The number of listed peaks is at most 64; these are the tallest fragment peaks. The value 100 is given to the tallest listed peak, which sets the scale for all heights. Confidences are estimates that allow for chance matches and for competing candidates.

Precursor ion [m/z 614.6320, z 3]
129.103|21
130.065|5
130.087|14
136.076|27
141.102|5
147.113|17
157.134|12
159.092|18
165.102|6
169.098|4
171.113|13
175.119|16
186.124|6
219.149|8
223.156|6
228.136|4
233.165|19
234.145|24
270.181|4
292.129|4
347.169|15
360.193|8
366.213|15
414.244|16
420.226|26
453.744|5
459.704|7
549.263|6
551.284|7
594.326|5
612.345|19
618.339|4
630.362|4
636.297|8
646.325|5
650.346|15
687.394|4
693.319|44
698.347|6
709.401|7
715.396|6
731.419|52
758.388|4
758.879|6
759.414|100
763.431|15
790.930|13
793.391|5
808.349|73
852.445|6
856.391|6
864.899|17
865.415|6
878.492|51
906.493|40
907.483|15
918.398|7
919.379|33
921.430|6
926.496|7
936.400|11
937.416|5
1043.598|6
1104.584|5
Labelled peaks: 147.113 y1, 234.145 y2, 420.226 y3, 549.263 y4, 636.297 y5, 693.319 y6, 347.169 y6++, 808.349 y7, 936.400 y8, 864.899 y15++, 171.113 b2, 414.244 b4, 612.345 b6, 759.414 b7, 906.493 b8, 453.744 b8++, 129.103 y1-H2O, 130.087 y1-NH3, 918.398 y8-H2O, 919.379 y8-NH3, 459.704 y8-H2O++, 856.391 y15-NH3++, 594.326 b6-H2O, 731.419 a7, 878.492 a8, 159.092 imm(W)
Suggested sequence: LGSRPTFFQDGSEWSK
Confidence: 0.99
Mass error: -0.1 ppm
Matched intensity: 68%
Bonds covered: 13 of 15
Source protein: CTP synthase (BJF96_g10415, A0A2J8DRB2)

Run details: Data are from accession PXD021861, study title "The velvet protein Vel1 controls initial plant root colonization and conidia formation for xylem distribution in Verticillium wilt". Sample organism: Verticillium dahliae JR2. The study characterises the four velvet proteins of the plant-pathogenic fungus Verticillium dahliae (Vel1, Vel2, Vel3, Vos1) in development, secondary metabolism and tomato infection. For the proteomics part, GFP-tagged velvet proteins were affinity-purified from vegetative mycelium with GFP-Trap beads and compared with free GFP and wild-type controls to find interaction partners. Sample conditions: strain: JR2; material: mycelium; medium: potato dextrose medium; time: 72 h growth; extract: GFP-Trap affinity pull-down. Digest: trypsin. The data come from Q Exactive HF. Fragment m/z values are singly charged equivalents where a charge could be assigned, and as recorded otherwise.